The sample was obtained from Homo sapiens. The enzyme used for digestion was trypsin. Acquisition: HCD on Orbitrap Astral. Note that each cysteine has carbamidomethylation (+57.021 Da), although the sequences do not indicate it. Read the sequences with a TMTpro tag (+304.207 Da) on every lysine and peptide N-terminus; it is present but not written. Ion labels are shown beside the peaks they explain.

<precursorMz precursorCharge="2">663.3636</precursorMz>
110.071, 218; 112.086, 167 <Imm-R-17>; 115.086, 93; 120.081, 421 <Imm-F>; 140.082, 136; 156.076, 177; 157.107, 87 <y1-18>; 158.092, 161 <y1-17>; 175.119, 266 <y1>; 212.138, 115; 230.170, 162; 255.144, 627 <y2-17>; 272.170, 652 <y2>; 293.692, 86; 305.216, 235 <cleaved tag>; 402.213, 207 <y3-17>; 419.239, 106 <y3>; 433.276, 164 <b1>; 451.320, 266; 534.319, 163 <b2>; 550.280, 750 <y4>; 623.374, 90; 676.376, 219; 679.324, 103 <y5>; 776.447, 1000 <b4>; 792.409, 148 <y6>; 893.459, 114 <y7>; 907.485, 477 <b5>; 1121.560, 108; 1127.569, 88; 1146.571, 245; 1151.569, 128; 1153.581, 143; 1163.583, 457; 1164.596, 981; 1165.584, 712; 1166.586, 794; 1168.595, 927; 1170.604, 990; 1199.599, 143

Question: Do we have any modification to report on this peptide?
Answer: No modification to report.

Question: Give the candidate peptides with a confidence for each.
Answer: QTLEMFPR, probability 0.99

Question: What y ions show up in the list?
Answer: y1, y2, y3, y4, y5, y6 and y7.